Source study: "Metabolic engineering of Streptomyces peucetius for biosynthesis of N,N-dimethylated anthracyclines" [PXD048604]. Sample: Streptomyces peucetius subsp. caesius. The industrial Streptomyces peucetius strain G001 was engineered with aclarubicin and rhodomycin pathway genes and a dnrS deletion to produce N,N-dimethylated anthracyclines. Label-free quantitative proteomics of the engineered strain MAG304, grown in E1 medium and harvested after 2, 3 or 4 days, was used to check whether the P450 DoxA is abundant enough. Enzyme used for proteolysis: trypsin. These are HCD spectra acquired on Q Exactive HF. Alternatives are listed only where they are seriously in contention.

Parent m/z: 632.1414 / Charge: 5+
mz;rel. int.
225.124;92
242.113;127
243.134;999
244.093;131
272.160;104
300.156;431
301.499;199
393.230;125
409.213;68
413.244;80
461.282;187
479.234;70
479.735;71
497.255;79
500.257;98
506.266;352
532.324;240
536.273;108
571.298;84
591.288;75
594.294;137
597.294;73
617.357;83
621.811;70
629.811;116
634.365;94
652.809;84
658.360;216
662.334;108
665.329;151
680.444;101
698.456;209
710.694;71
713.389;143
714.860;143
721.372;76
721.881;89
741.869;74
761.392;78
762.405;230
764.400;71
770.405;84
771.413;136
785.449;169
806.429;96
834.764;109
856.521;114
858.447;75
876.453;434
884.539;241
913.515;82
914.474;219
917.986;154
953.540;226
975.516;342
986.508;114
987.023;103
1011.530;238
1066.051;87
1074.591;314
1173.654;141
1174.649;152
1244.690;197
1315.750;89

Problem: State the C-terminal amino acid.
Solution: The residue is arginine (R).

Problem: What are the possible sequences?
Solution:
* IELGEISTALSAHPDVAHAAVVVNETAGTKR, 99%

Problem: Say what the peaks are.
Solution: 225.124 b2-H2O, 243.134 b2, 244.093 internal NE, 272.160 internal ALS, 300.156 internal ELG, 413.244 b4, 461.282 y4, 532.324 y5, 591.288 internal PDVAHA, 658.360 y13^2, 710.694 y21^3, 762.405 y7, 834.764 y25^3, 858.447 y8-H2O, 876.453 y8, 914.474 b9, 917.986 y18^2, 975.516 y9, 986.508 y19^2, 1074.591 y10, 1173.654 y11, 1174.649 y11+i, 1244.690 y12, 1315.750 y13